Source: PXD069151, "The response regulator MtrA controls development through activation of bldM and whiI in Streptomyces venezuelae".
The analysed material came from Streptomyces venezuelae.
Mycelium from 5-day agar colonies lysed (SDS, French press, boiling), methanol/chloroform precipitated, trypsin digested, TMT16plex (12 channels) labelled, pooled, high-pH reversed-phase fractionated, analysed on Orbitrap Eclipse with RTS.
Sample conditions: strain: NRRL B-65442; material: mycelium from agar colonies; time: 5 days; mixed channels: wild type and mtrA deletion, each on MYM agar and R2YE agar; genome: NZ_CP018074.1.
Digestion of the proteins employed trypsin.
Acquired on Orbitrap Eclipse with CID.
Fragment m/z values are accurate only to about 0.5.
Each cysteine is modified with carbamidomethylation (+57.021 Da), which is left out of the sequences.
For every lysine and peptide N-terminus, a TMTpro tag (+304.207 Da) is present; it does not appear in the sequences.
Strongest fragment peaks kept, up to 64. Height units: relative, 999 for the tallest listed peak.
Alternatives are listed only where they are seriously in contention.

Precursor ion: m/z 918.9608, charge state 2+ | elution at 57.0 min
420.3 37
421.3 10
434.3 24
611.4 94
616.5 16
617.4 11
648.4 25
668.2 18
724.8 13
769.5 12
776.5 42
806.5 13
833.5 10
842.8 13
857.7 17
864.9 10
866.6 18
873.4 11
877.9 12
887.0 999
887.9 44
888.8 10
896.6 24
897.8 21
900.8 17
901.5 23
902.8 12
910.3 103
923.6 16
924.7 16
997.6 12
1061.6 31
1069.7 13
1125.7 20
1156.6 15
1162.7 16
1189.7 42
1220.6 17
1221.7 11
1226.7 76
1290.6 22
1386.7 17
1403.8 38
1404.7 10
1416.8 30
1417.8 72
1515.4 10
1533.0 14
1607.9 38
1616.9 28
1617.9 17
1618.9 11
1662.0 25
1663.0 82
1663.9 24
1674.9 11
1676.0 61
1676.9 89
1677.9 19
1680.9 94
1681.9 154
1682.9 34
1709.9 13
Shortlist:
1. ELTGAGMM(+15.99)DCK	tentative, 55%
2. ELTGAGM(+15.99)MDCK	doubtful, 35%
Localization is not certain.
Protein's organism: Streptomyces venezuelae
Peak annotations, assuming the first: b1 at 434.3, y2 at 611.4, b3 at 648.4, b5 at 776.5, precursor-H2O++ at 910.3, y6 at 1061.6, y8 at 1189.7, b9 at 1226.7, y9 at 1290.6, y10 at 1403.8, y10 13C at 1404.7